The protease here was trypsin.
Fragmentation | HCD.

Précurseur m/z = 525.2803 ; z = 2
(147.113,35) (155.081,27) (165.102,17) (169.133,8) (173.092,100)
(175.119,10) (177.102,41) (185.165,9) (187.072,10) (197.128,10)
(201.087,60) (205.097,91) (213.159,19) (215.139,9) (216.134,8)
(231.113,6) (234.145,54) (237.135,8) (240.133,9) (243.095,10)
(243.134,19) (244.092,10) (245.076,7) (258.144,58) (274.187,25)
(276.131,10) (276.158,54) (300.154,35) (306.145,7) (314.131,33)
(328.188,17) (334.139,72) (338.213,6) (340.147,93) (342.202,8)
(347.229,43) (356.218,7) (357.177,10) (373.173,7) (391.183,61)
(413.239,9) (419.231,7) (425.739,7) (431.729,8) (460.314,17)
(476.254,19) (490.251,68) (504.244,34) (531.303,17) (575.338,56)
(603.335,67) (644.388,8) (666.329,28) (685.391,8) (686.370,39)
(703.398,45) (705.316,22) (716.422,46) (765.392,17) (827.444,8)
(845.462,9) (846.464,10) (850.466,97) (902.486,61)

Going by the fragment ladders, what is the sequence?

Precursor m/z 525.2803, charge 2+, neutral mass 1048.546 Da.

Take water plus a proton (19.018) as the start and read the y series from the C-terminus:
y1 147.113: +128.095 = K
y2 276.158: +129.045 = E
y3 391.183: +115.025 = D
y4 490.251: +99.068 = V
y5 603.335: +113.084 = L/I
y6 716.422: +113.087 = L/I
y7 845.462: +129.040 = E
y8 902.486: +57.024 = G
How far from the last y ion to MH+? 147.07 = F

b ladder, starting at 1.007 for a proton, read from the N-terminus:
b2 205.097: +204.090 = possibly F + G (order not shown)
b3 334.139: +129.042 = E

The peptide matched here is FGEIIVDEK; its mass is calculated as 1048.544 Da. The ladders do not distinguish L from I.

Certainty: 0.99
Peak identities: {"b2": 205.10, "b3": 334.14, "y4": 490.25, "y5": 603.34, "y3": 391.18, "y8": 902.49, "y2-H2O": 258.14, "y2": 276.16, "y6": 716.42, "a2": 177.10, "y1": 147.11, "int GEI": 300.15, "int IVD": 328.19, "int GEII": 413.24, "y7": 845.46, "y7-H2O": 827.44, "int EII": 356.22, "y3-H2O": 373.17, "a3": 306.15}